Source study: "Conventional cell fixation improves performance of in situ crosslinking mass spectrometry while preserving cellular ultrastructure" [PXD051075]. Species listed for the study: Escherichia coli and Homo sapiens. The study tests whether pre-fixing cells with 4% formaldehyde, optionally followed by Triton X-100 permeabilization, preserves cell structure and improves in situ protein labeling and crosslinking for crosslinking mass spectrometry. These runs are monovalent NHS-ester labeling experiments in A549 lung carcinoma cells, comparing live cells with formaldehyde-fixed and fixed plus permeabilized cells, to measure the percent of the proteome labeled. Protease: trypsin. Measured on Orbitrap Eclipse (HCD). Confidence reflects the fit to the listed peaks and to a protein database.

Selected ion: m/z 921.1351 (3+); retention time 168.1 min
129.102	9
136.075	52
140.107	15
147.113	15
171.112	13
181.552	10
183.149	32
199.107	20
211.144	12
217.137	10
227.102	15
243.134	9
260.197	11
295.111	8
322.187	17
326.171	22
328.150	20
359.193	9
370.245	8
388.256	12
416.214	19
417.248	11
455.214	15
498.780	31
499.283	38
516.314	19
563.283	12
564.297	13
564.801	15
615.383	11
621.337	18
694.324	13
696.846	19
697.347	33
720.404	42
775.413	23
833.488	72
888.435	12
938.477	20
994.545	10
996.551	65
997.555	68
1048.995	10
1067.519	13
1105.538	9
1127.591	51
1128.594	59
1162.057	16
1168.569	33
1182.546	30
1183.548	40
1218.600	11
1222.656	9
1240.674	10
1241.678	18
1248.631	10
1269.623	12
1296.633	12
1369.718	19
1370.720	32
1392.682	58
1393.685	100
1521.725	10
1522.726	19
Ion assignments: 147.11 y1+ | 260.20 y2+ | 388.26 y3+ | 516.31 y4+ | 615.38 y5+ | 775.41 y6+ | 938.48 y7+ | 1067.52 y8+ | 1182.55 y9+ | 1392.68 y11+ | 696.85 y11++ | 1521.73 y12+ | 322.19 b2+ | 621.34 b5+ | 720.40 b6+ | 833.49 b7+ | 417.25 b7++ | 996.55 b8+ | 498.78 b8++ | 1127.59 b9+ | 564.30 b9++ | 1240.67 b10+ | 1369.72 b11+ | 129.10 y1-H2O+ | 370.25 y3-H2O+ | 499.28 y4-NH3+ | 1222.66 b10-H2O+ | 171.11 GL internal | 183.15 PI-CO internal | 199.11 EP-CO internal | 211.14 PI internal | 227.10 EP internal | 243.13 LE internal | 295.11 YM internal | 326.17 PID internal | 455.21 EPID internal | 136.08 immonium Y | 564.80 b9++ iso1 | 997.56 b8+ iso1 | 1128.59 b9+ iso1 | 1183.55 y9+ iso1
Peptide call: K[Propionyl]HGLEVIYMIEPIDEYC[Carbamidomethyl]VQQLK (fairly high, 85%)
Elemental formula: C125H197N29O37S2
Calculated monoisotopic mass: 2760.3867 Da
Precursor mass error: -1.2 ppm
Protein match: Heat shock protein HSP 90-alpha (HSP90AA1, P07900)
Position in protein: 513-534
Neutral mass: 2760.383 Da